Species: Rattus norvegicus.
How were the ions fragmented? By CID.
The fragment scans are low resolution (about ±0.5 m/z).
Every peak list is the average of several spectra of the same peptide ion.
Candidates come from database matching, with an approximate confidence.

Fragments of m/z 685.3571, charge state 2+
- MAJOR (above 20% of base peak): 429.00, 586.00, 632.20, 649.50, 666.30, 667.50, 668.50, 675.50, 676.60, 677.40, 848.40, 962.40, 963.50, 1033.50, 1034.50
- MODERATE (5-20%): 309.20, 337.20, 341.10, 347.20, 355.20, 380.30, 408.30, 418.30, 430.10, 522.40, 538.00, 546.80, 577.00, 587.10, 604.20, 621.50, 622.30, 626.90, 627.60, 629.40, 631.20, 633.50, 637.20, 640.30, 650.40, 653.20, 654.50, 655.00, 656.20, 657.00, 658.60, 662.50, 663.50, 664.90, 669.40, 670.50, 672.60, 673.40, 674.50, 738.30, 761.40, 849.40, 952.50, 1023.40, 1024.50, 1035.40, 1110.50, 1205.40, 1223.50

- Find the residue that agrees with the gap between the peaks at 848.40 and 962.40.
  Spacing 114.00 -> asparagine (N), residue mass 114.04.

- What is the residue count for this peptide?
  Peptide length = 14 residues.

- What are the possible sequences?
  AGAHANSETLASLK 99%

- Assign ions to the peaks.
  m/z 309.20: a4
m/z 337.20: b4
m/z 347.20: y3
m/z 380.30: a5
m/z 408.30: b5
m/z 418.30: y4
m/z 522.40: b6
m/z 586.00: y11^2+
m/z 621.50: y12^2+
m/z 632.20: y6
m/z 676.60: precursor-18^2+
m/z 738.30: b8
m/z 761.40: y7
m/z 848.40: y8
m/z 849.40: y8 iso1
m/z 952.50: b10
m/z 962.40: y9
m/z 963.50: y9 iso1
m/z 1023.40: b11
m/z 1024.50: b11 iso1
m/z 1033.50: y10
m/z 1034.50: y10 iso1
m/z 1110.50: b12
m/z 1205.40: b13-18

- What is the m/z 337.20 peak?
  That's b4 at m/z 337.20, in other words the first 4 residues (AGAH), charge 1+.

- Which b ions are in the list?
  b4, b5, b6, b8, b10, b11 and b12.